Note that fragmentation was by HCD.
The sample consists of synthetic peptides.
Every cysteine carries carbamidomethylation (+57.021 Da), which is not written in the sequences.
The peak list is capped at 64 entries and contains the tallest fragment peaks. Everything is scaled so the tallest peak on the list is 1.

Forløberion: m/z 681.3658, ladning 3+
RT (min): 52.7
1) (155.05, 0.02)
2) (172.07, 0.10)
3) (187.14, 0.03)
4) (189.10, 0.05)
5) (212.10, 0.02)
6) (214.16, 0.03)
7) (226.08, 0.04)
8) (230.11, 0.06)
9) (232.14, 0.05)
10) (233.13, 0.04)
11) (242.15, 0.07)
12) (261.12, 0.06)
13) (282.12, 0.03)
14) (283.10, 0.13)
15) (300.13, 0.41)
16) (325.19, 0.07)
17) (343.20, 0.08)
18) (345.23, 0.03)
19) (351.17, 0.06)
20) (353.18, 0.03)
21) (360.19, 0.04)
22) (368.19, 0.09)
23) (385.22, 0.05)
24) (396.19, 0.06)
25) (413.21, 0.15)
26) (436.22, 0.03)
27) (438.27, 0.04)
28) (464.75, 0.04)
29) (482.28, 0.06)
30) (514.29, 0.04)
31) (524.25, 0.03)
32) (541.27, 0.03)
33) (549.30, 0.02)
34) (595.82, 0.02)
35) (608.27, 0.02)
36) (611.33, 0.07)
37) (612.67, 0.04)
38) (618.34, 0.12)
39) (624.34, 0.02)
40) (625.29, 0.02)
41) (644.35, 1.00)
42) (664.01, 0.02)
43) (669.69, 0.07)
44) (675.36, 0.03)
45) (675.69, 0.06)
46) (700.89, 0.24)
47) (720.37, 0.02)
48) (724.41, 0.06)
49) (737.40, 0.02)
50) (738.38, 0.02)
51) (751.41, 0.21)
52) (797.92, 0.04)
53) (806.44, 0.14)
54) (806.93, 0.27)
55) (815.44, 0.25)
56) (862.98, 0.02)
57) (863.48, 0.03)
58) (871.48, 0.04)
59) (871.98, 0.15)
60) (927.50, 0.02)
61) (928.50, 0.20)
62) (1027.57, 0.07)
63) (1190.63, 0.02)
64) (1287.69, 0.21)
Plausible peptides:
  GNQLQTLPYVGFLEHIGR	0.99
PTMs: none
Chemical formula: C93H144N26O26
Calculated monoisotopic mass: 2041.0745 Da
Mass error: +0.5 ppm
Explained peaks:
* 232.14 = y2
* 345.23 = y3
* 482.28 = y4
* 611.33 = y5
* 724.41 = y6
* 871.48 = y7
* 928.50 = y8
* 464.75 = y8^2
* 1027.57 = y9
* 514.29 = y9^2
* 1190.63 = y10
* 595.82 = y10^2
* 1287.69 = y11
* 644.35 = y11^2
* 700.89 = y12^2
* 751.41 = y13^2
* 815.44 = y14^2
* 871.98 = y15^2
* 172.07 = b2
* 300.13 = b3
* 413.21 = b4
* 541.27 = b5
* 806.44 = y14-18^2
* 806.93 = y14-17^2
* 862.98 = y15-18^2
* 863.48 = y15-17^2
* 927.50 = y16-17^2
* 155.05 = b2-17
* 282.12 = b3-18
* 283.10 = b3-17
* 396.19 = b4-17
* 524.25 = b5-17
* 625.29 = b6-17
* 737.40 = b7-18
* 738.38 = b7-17
* 385.22 = a4
* 675.36 = p-18^3
* 675.69 = p-17^3
* 212.10 = internal-QT-18
* 214.16 = internal-QL-28
* 230.11 = internal-QT
* 233.13 = internal-PY-28
* 242.15 = internal-QL
* 261.12 = internal-PY
* 325.19 = internal-LQT-18
* 343.20 = internal-LQT
* 360.19 = internal-PYV